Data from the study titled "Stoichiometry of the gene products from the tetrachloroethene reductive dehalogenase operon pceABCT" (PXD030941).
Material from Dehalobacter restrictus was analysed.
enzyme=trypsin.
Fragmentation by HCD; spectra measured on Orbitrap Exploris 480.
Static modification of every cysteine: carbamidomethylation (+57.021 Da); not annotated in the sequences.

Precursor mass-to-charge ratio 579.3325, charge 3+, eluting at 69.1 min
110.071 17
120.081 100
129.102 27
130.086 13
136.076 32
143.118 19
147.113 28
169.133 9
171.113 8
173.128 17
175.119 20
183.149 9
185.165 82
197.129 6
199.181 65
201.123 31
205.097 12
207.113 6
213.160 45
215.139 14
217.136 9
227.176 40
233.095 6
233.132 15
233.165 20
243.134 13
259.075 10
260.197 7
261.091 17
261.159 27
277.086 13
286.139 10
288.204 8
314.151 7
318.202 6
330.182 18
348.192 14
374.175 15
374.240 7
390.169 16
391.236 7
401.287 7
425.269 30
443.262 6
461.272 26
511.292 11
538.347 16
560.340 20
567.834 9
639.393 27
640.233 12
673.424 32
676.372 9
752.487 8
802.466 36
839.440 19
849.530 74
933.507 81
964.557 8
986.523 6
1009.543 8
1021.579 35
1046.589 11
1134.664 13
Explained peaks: 175.119 is y1, 288.204 is y2, 401.287 is y3, 538.347 is y4, 639.393 is y5, 849.530 is y7, 425.269 is y7²⁺, 964.557 is y8, 1021.579 is y9, 511.292 is y9²⁺, 1134.664 is y10, 567.834 is y10²⁺, 213.160 is b2, 185.165 is a2, 286.139 is internal IGD, 390.169 is internal IEM(+15.99), 110.071 is imm H
Best candidate: IVIEM(+15.99)IGDPLTHIIR
Match confidence: 99%
Molecular formula: C78H134N20O22S
Calculated mass: 1734.9702 Da
Precursor mass error: +3.1 ppm
Matched intensity: 32%
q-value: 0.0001
Source protein: Chemotaxis protein CheA (GQ588_11660, A0A857DPU8)
Position in protein: 410-424
Order not fixed by the main ion series: I1-V2, I3-M5, P9-L10